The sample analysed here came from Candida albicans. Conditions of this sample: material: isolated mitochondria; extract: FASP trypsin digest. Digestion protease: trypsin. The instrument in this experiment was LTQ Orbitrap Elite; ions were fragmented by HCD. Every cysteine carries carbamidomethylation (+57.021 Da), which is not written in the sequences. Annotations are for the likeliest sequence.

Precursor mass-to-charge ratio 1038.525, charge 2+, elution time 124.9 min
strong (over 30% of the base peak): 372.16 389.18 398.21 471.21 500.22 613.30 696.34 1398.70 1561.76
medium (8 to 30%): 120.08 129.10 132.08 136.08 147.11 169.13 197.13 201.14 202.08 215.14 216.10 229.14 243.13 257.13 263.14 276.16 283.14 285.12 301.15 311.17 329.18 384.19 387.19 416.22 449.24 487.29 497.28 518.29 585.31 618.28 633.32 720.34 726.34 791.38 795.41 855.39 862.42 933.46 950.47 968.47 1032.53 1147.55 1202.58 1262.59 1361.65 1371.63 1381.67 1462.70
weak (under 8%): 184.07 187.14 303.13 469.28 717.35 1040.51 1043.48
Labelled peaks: 1398.70 y(12) | 398.21 b(4)-18 | 1561.76 y(13) | 215.14 b(2) | 136.08 imm. Y | 497.28 b(5)-18 | 1202.58 y(10) | 129.10 y(1)-18 | 285.12 int TNS-18 | 726.34 y(6) | 416.22 b(4) | 301.15 int NSV | 449.24 y(4) | 197.13 b(2)-18 | 120.08 imm. F | 283.14 int NSV-18 | 855.39 y(7) | 311.17 b(3)-18 | 950.47 y(8)-18 | 147.11 y(1) | 968.47 y(8) | 1381.67 y(12)-17 | 329.18 b(3) | 303.13 int TNS | 187.14 a(2)
Top hit: LTNSVYPVSFLENYSTNK
ID confidence: 99%
Not ruled out: none in contention
Formula: C94H142N22O31; Calculated mass: 2075.0211 Da; Intensity explained: 39%; Bond coverage: 11 of 17; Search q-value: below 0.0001; Residues whose order the peaks leave open: L1-T2, P7-V8, S9-F10, N13-Y14, S15-N17